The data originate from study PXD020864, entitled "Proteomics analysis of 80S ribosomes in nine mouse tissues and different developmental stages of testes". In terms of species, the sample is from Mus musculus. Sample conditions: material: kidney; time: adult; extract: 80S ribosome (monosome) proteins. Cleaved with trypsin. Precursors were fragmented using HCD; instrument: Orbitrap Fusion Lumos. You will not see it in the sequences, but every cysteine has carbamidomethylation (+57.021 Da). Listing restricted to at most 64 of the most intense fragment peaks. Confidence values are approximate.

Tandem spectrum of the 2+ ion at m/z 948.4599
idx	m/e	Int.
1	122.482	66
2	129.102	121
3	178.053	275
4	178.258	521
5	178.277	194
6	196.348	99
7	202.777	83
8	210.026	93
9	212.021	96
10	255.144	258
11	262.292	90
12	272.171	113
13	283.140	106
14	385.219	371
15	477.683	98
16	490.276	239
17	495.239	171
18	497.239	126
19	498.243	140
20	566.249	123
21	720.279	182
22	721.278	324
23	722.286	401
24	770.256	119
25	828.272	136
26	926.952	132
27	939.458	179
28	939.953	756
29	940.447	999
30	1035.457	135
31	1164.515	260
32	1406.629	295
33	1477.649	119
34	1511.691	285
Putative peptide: RLDEYTQEEIEAFPR (confidence 90%)
Formula: C83H126N22O29 | Calculated mass: 1894.9061 Da | Mass error: -0.5 ppm | Stretches of unproven order: R1-D3, E4-E9, I10-E11, A12-F13, P14-R15
Annotated peaks: 940.447 is prec-NH3^2+ iso1 | 939.953 is prec-NH3^2+ | 385.219 is b3 | 1406.629 is b11 | 1511.691 is y12 | 1164.515 is b9 | 255.144 is y2-NH3 | 490.276 is y4 | 939.458 is prec-H2O^2+ | 497.239 is b4-NH3 | 272.171 is y2